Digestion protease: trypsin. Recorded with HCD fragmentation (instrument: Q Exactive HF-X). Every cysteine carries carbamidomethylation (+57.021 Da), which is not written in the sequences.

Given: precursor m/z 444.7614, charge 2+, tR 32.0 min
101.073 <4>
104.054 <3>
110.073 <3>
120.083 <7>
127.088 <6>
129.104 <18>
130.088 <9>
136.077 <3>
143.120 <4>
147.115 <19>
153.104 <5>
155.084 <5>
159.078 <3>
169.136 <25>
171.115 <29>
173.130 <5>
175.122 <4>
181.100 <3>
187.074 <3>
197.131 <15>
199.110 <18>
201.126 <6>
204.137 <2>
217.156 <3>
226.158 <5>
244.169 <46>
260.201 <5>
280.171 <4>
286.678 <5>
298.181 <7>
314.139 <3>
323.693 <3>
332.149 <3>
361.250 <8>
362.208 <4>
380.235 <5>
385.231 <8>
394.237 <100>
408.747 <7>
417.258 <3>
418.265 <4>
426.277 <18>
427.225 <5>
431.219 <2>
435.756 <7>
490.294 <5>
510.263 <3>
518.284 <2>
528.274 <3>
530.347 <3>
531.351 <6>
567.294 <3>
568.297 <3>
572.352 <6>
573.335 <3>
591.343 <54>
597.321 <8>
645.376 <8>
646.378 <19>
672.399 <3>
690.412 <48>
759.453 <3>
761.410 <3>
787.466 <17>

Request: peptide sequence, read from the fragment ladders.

For precursor m/z 444.7614 and charge 2+: neutral mass 887.508 Da.

y series (read from the C-terminus; start 19.018, water plus a proton):
y1 147.115: +128.097 = K
y2 260.201: +113.086 = L/I
y3 361.250: +101.049 = T
y4 490.294: +129.044 = E
y5 591.343: +101.049 = T
y6 690.412: +99.069 = V
y7 787.466: +97.054 = P
Intact peptide (MH+) less the final y ion: 101.05 = T

For the b series, read from the N-terminus and start from a proton (1.007):
b2 199.110: +198.103 = possibly P + T (order not shown)
b3 298.181: +99.071 = V
b5 528.274: +230.093 = possibly E + T, or M + V (order not shown)
From the end of the b ladder to the whole peptide (MH+, less water): 342.23 = an unresolved gap

The peptide assignment is TPVTETLK, for which the calculated mass is 887.496 Da. These steps cannot tell L from I.

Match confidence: 0.99
Ions assigned:
* 394.237 = y7++
* 591.343 = y5+
* 690.412 = y6+
* 171.115 = a2+
* 169.136 = int PV-CO
* 147.115 = y1+
* 199.110 = b2+
* 129.104 = y1-H2O+
* 787.466 = y7+
* 197.131 = int PV
* 130.088 = y1-NH3+
* 361.250 = y3+
* 385.231 = y7-H2O++
* 298.181 = b3+
* 435.756 = precursor-H2O++
* 201.126 = int VT
* 427.225 = int PVTE
* 260.201 = y2+
* 490.294 = y4+
* 173.130 = int VT-CO
* 280.171 = b3-H2O+
* 332.149 = int TET
* 510.263 = b5-H2O+
* 528.274 = b5+
* 672.399 = y6-H2O+
* 181.100 = b2-H2O+
* 314.139 = int TET-H2O
* 573.335 = y5-H2O+
* 431.219 = int VTET